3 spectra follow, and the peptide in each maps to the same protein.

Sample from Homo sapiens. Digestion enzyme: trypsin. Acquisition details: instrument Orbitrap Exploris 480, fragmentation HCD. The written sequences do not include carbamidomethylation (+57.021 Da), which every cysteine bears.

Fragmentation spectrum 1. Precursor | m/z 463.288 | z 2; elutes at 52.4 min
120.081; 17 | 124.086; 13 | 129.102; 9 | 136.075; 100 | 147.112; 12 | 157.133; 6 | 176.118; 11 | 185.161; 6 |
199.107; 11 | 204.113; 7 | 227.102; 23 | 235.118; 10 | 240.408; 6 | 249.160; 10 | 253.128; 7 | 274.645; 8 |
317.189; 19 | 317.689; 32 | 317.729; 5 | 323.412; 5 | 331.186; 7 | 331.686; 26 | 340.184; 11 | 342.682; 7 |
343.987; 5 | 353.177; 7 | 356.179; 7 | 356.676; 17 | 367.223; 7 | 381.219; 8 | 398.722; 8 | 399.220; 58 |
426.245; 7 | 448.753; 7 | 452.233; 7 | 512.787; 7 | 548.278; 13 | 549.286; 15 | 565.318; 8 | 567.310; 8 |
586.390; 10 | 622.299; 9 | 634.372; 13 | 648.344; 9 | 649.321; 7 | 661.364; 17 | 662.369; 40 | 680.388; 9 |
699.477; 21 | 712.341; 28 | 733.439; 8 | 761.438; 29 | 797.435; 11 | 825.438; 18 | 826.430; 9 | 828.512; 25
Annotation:
- 147.112: y1
- 586.390: y5
- 699.477: y6
- 828.512: y7
- 227.102: b2
- 340.184: b3
- 567.310: b5
- 680.388: b6
- 129.102: y1-18
- 761.438: b7-18
- 199.107: a2
Proposed peptide: PEILNLVK - 99%

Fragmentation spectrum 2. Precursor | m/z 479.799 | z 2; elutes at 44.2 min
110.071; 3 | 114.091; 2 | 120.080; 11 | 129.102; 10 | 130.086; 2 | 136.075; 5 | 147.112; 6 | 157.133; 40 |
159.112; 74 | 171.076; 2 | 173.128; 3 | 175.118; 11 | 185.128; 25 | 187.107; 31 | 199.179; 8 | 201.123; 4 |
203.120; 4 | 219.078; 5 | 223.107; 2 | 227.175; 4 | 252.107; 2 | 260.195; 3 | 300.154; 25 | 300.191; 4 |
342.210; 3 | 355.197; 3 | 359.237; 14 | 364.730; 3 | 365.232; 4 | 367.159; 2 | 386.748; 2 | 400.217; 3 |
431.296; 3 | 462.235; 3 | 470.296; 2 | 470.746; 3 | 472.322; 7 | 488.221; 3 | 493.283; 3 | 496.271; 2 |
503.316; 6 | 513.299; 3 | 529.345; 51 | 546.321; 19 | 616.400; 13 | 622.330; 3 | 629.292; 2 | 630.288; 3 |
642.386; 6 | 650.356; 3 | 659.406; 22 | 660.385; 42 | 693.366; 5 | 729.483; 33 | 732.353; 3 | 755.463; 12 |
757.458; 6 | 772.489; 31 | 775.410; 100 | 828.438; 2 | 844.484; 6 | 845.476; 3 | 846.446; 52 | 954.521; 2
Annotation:
- 147.112: y1
- 260.195: y2
- 431.296: y3
- 546.321: y4
- 659.406: y5
- 772.489: y6
- 386.748: y6^2+
- 187.107: b2
- 300.191: b3
- 129.102: y1-18
- 130.086: y1-17
- 755.463: y6-17
- 159.112: a2
- 400.217: internal LDK[Carbamyl]
- 513.299: internal LLDK[Carbamyl]
Proposed peptide: SVLLDK[Carbamyl]IK - 90%

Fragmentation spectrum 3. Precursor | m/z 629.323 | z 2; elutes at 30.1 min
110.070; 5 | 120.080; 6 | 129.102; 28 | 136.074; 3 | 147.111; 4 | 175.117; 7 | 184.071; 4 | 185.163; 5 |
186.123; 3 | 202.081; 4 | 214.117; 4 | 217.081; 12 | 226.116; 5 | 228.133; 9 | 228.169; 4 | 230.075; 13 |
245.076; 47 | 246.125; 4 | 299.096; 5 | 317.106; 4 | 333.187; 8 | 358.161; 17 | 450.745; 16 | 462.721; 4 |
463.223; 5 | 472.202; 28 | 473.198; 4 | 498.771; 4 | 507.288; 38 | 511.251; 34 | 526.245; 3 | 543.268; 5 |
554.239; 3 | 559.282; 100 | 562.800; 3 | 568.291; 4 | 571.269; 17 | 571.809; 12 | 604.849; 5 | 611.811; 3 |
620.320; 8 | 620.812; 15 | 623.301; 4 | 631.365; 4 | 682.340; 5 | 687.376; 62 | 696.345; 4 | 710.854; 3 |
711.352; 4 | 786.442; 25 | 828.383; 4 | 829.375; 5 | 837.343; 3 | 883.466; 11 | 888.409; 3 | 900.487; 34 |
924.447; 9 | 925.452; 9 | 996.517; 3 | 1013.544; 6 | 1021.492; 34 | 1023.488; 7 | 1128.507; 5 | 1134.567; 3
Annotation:
- 175.117: y1
- 333.187: y3
- 559.282: y5
- 687.376: y6
- 786.442: y7
- 900.487: y8
- 450.745: y8^2+
- 507.288: y9^2+
- 571.809: y10^2+
- 245.076: b2
- 358.161: b3
- 472.202: b4
- 571.269: b5
- 925.452: b8
- 883.466: y8-17
- 498.771: y9-17^2+
- 562.800: y10-18^2+
- 554.239: b5-17
- 682.340: b6-17
- 217.081: a2
- 620.320: prec-18^2+
- 620.812: prec-17^2+
- 186.123: internal NV-28
- 214.117: internal NV
- 228.133: internal LN
- 228.169: internal VK
Proposed peptide: DELNVKPEGTR - 99%

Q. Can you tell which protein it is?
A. Collagen alpha-3(VI) chain (COL6A3, P12111).